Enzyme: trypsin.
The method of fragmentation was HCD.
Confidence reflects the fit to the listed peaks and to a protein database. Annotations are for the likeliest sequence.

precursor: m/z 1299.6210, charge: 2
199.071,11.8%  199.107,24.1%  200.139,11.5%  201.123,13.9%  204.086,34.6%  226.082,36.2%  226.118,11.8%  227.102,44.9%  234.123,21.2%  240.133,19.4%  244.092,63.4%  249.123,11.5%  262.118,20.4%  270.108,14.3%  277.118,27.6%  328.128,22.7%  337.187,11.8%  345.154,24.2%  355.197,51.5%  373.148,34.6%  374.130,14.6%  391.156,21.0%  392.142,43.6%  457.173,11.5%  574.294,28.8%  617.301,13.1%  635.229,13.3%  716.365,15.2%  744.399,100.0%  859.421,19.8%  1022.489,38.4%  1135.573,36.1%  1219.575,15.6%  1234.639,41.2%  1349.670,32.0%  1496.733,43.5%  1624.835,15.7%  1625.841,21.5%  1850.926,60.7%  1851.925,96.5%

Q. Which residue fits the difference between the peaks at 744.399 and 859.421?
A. The gap comes to 115.022. The residue that fits is aspartate (D), residue mass 115.027.

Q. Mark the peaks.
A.
| m/z | ion |
|---|---|
| 574.294 | y5 |
| 744.399 | y7 +AV |
| 859.421 | y8 +D |
| 1022.489 | y9 +Y |
| 1135.573 | y10 +I |
| 1234.639 | y11 +V |
| 1349.670 | y12 +D |
| 1496.733 | y13 +F |
| 1624.835 | y14 +K |
| 1850.926 | y16 +PE |
| 244.092 | b2 +EN |
| 391.156 | b3 +F |
| 635.229 | b5 +ED |
| 226.082 | b2-H2O |
| 373.148 | b3-H2O |
| 374.130 | b3-NH3 |
| 199.107 | internal PE-CO |
| 227.102 | internal PE |
| 234.123 | internal NF-CO |
| 249.123 | internal FE-CO |
| 262.118 | internal NF |
| 277.118 | internal FE |
| 337.187 | internal PEK-H2O |
| 355.197 | internal PEK |
| 392.142 | internal FED |
| 716.365 | internal PEKFDV |
| 1625.841 | y14 iso1 |
| 1851.925 | y16 iso1 |

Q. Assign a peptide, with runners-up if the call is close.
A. ENFEDLPEKFDVIYDAVGQVDR
P(correct): 0.99
Alternative assignments: -